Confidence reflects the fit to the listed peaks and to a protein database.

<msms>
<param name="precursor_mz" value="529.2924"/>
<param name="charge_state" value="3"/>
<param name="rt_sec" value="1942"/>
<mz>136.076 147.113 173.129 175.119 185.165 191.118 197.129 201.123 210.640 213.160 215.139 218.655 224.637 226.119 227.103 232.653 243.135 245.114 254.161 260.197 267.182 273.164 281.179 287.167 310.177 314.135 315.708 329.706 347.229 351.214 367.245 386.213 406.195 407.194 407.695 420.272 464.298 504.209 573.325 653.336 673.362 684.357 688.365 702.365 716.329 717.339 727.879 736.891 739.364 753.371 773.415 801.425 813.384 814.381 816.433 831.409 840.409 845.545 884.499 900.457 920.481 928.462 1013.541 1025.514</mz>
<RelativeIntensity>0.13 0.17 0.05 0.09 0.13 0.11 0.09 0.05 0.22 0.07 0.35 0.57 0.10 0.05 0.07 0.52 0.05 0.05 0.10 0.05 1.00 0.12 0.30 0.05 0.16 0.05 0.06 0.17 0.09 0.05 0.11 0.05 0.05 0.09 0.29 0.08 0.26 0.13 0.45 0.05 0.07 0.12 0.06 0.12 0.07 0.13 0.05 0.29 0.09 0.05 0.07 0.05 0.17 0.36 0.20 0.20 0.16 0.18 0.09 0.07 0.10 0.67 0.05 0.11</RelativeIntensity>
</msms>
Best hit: LPRPPPPEEPESLK [confident, 99%]
Modified residues: none
Chemical formula: C72H116N18O22
Calculated monoisotopic mass: 1584.8512 Da
Precursor mass error: +2.7 ppm
Explained intensity: 49%
Bonds covered: 12 of 13
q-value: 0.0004
Precursor neutral mass: 1584.855 Da
Ion assignments: 147.113 -> y1 | 173.129 -> int SL-CO | 175.119 -> b3-H2O 2+ | 201.123 -> int SL | 227.103 -> int PE | 232.653 -> b4 2+ | 254.161 -> int PR | 260.197 -> y2 | 281.179 -> b5 2+ | 287.167 -> y5 2+ | 314.135 -> int PES | 329.706 -> b6 2+ | 347.229 -> y3 | 351.214 -> int PRP | 367.245 -> b3 | 407.695 -> y7-NH3 2+ | 464.298 -> b4 | 573.325 -> y5 | 684.357 -> y6-H2O | 688.365 -> y12 2+ | 702.365 -> y6 | 736.891 -> y13 2+ | 814.381 -> y7-NH3 | 831.409 -> y7 | 884.499 -> b8 | 928.462 -> y8 | 1013.541 -> b9 | 1025.514 -> y9

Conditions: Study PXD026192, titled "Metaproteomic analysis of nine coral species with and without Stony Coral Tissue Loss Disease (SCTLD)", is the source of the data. Digestion protease: trypsin. Instrument | Orbitrap Fusion Lumos.